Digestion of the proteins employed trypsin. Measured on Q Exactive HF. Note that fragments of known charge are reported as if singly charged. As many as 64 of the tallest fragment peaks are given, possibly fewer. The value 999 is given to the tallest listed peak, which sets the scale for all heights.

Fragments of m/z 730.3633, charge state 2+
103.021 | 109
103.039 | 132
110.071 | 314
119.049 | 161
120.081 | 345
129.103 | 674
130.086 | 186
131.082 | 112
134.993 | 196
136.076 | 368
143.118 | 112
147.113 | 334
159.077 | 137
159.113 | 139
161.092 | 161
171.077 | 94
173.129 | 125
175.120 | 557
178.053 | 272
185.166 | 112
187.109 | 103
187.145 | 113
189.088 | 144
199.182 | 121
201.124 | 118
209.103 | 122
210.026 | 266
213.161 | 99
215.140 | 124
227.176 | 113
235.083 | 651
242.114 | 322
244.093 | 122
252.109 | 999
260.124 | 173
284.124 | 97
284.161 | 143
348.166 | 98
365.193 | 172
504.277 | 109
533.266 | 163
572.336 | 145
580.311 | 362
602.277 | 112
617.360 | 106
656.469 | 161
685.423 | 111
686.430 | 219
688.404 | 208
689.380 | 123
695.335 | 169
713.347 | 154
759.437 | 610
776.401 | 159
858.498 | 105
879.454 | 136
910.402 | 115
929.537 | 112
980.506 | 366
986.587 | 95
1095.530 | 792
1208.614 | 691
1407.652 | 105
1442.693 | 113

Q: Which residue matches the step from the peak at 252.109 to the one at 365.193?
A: With a residue mass of 113.084, leucine or isoleucine (L/I) matches the gap of 113.084.

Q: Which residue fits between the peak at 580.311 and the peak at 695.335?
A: The peaks are 115.024 apart, matching aspartate (D) with residue mass 115.027.

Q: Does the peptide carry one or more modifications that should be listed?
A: No reportable modification.

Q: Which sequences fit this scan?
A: NHLDTAIDLYER
Estimated confidence: 99%
Other possibilities: none

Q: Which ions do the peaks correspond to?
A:
ion	m/z
immonium H	110.071
immonium Y	136.076
y1	175.120
b2-NH3	235.083
b2	252.109
b3-NH3	348.166
b3	365.193
y4	580.311
y5	695.335
y7	879.454
y8	980.506
y9	1095.530
y10	1208.614

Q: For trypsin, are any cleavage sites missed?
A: No.

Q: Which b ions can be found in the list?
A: b2 and b3.